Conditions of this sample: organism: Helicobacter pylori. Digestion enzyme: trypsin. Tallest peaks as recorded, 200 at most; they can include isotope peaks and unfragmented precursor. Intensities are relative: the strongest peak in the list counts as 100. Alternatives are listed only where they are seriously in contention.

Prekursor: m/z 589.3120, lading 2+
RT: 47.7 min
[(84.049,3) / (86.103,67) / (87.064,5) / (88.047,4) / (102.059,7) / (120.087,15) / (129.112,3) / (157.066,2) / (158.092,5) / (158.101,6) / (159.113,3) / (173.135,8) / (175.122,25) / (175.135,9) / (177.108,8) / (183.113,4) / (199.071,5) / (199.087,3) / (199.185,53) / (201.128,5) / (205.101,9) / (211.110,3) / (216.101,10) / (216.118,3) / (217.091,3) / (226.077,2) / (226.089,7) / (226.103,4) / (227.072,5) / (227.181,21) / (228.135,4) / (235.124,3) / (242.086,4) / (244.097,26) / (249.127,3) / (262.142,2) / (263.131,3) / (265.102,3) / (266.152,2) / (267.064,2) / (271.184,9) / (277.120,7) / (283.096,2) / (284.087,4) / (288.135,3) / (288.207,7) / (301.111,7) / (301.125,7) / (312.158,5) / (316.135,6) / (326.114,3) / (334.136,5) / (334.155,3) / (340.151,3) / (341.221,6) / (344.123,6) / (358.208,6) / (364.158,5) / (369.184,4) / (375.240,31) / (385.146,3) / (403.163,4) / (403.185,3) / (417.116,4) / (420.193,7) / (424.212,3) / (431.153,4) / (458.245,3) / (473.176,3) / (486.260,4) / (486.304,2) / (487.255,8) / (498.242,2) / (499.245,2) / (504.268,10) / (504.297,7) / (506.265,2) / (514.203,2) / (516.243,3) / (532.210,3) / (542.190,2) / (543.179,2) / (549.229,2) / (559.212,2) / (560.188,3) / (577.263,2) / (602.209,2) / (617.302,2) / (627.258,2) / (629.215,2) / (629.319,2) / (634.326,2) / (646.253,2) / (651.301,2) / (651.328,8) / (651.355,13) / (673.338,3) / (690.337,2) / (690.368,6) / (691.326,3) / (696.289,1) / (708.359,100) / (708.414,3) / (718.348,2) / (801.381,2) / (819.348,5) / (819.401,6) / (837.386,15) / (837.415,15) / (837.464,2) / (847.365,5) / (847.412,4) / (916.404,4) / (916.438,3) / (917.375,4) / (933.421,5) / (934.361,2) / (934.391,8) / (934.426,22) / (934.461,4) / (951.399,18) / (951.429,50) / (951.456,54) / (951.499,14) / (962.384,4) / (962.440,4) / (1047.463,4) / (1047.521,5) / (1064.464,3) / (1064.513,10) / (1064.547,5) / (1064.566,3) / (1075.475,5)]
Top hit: LLNEGFESLR (firm, 99%)
Modifications: none; Molecular formula: C52H84N14O17; Explained intensity: 49%; Cleavages seen: 9 of 9; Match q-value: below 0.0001; Protein: Probable transcriptional regulatory protein jhp_0149 (jhp_0149, Q9ZMR9); Organism: Helicobacter pylori; Neutral mass: 1176.609 Da
Marked peaks: R immonium 129.11 | y1-NH3 158.09 | y1 175.12 | internal GF-CO 177.11 | internal SL-H2O 183.11 | a2 199.19 | internal SL 201.13 | internal GF 205.10 | internal NE-CO 216.10 | internal NE-H2O 226.09 | b2 227.18 | internal LN 228.14 | internal NE 244.10 | internal FE-CO 249.13 | y2-NH3 271.18 | internal FE 277.12 | y2 288.21 | b3 341.22 | y3-NH3 358.21 | internal FES 364.16 | y3 375.24 | y4-H2O 486.26 | y4-NH3 487.26 | y4 504.30 | y5-NH3 634.33 | y5 651.36 | y6-H2O 690.37 | y6 708.36 | y7-H2O 819.40 | y7 837.42 | y8-NH3 934.43 | y8 951.46 | y9-NH3 1047.52 | y9 1064.55